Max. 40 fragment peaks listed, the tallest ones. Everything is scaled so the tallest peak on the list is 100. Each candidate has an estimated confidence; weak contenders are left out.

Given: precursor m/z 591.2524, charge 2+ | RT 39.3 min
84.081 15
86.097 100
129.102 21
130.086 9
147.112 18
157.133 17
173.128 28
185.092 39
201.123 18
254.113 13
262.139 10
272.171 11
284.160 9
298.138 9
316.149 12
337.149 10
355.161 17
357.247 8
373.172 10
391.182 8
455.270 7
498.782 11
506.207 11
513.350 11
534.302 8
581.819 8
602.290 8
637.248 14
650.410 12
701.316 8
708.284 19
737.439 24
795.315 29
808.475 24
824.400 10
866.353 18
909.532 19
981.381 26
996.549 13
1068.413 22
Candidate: LSDASAMDEDK
Reliability: 99%
Mods: none
Calculated mass: 1180.4918 Da
Share of listed intensity explained: 58%
Backbone bonds with an ion: 10 of 10
Order not fixed by the main ion series: none
Peak identities: 84.08 imm(K-17); 86.10 imm(L/I); 129.10 y1-18; 130.09 y1-17; 147.11 y1; 173.13 a2; 201.12 b2; 262.14 y2; 298.14 b3-18; 316.15 b3; 373.17 y3-18; 391.18 y3; 506.21 y4; 637.25 y5; 708.28 y6; 795.32 y7; 866.35 y8; 981.38 y9; 1068.41 y10

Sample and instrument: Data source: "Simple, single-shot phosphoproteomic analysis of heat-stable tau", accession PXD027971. Organisms in this study: Macaca mulatta and Rattus norvegicus. Experimental condition: material: dorsolateral prefrontal cortex; time: 25.3 years of age; age group: aged; extract: heat-stable fraction, total lysate (unenriched). Cleaved with trypsin. These spectra were measured on Q Exactive.